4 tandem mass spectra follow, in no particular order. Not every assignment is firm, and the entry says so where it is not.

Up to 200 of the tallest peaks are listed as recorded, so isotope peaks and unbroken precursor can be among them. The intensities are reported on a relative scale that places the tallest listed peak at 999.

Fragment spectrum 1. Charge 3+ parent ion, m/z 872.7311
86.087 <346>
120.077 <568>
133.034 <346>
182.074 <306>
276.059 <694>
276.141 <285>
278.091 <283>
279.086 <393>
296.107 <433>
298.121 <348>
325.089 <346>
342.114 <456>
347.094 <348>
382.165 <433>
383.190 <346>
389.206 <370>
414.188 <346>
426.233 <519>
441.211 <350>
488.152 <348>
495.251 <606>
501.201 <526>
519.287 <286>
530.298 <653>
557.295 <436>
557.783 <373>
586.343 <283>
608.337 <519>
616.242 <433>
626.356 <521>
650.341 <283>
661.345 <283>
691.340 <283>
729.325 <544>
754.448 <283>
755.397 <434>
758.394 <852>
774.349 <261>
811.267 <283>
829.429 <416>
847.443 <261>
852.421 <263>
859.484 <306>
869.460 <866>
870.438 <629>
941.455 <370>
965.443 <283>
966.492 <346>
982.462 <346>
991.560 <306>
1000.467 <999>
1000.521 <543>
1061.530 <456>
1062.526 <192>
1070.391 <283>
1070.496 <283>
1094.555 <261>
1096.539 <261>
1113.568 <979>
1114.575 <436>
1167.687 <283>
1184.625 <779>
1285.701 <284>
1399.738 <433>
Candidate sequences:
* SPQSLLQDMLATGGFLQGDEADC[Carbamidomethyl]Y, probability 60%
Peak identities:
y2 342.114
b6 626.356
b9 1000.467
b10 1113.568
y7-18 811.267
b5-18 495.251
b6-18 608.337
b8-17 852.421
b9-18 982.462
b10-17 1096.539
b10 13C 1114.575

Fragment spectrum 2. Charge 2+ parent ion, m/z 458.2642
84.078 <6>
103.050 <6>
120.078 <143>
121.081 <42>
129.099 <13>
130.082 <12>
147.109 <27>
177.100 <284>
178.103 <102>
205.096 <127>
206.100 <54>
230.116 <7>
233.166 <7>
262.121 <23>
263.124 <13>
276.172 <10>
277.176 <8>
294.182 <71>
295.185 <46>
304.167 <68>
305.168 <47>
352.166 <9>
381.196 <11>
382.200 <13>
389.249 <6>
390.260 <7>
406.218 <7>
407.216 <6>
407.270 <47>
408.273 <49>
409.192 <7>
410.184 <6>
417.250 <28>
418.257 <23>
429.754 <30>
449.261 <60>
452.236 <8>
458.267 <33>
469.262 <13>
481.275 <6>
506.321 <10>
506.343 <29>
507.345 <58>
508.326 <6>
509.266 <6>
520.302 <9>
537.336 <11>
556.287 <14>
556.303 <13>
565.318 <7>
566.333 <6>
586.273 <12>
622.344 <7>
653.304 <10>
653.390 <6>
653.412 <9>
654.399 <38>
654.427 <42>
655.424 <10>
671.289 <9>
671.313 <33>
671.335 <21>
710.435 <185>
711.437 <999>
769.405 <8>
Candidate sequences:
* GFGFVLFK via the M+1 peak, probability 85%
Peak identities:
y2 294.182
y3 407.270
y4 506.343
y5 653.412
y6 710.435
b2 205.096
b3 262.121
b4 409.192
y2-18 276.172
a2 177.100
a4 381.196
internal GFV 304.167
internal FGF 352.166
imm F 120.078
y4 13C 507.345
y6 13C 711.437

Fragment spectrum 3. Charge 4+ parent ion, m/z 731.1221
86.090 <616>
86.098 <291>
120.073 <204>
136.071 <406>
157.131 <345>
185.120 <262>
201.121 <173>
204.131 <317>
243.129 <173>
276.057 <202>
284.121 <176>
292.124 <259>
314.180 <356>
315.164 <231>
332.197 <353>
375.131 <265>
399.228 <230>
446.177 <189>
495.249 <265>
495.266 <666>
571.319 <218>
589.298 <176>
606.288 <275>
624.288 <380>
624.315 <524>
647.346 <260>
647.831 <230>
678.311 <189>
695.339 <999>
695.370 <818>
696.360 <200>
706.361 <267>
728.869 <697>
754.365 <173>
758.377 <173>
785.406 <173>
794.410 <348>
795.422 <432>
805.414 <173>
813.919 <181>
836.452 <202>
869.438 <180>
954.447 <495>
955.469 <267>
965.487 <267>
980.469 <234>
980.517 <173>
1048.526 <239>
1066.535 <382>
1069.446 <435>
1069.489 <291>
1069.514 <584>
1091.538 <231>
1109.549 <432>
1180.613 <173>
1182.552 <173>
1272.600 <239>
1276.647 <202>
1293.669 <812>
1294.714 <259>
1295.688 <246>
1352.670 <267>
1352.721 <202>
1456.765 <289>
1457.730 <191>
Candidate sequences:
* ALESAVQHETLNYIGLLDC[Carbamidomethyl]VAEYQGK, probability 99%
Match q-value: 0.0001
Peak identities:
y2 204.131
y3 332.197
y4 495.249
y5 624.288
y6 695.339
y7 794.410
y8 954.447
y9 1069.446
y10 1182.552
y12 1352.670
b3 314.180
b6 571.319
b9 965.487
b10 1066.535
b12 1293.669
b13^2 728.869
b14^2 785.406
b15^2 813.919
y3-17 315.164
y5-18 606.288
y6-17 678.311
b10-18 1048.526
b12-17 1276.647
b15-17^2 805.414
a2 157.131
internal GLLD 399.228
internal DC[Carbamidomethyl]VA 446.177
imm L/I 86.098

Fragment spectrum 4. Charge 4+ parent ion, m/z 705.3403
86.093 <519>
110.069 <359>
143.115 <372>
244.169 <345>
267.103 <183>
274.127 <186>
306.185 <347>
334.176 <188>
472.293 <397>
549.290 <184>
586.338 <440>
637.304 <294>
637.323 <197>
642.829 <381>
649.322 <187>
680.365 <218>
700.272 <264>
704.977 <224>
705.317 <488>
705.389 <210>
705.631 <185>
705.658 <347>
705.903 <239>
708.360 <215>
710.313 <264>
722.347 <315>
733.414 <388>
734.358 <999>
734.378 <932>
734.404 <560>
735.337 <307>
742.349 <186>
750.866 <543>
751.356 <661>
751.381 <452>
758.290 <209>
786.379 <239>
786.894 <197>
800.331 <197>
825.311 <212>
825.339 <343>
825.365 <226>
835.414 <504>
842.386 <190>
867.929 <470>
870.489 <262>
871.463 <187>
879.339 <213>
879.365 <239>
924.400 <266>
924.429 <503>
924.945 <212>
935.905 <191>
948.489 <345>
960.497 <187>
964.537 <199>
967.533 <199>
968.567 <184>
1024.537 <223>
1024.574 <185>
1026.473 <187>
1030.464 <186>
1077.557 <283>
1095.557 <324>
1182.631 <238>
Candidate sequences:
* DIKTSYIM[Oxidation]DHMISDGFLTISEEEK, probability 30%
* DIKTSYIMDHM[Oxidation]ISDGFLTISEEEK, probability 25%
The site of the modification is ambiguous.
Peak identities (best match):
y6 734.358
y7 835.414
y8 948.489
y9 1095.557
b6 708.360
y9-18 1077.557
b14-17^2 825.365
a6 680.365
imm H 110.069

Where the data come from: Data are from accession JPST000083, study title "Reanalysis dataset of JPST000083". Taxon: Homo sapiens. Deep proteome profiling of a human induced pluripotent stem cell line by single-shot LC-MS/MS on a two-meter monolithic silica C18 capillary column without prefractionation. there are no experimental groups. iPSC protein digest analysed without prefractionation on a two-meter monolithic silica C18 capillary column coupled to a TripleTOF 5600; data searched with ProteinPilot, X!Tandem and Comet against UniProt/Swiss-Prot human. Protein cleavage by trypsin. Note that the instrument was TripleTOF 5600.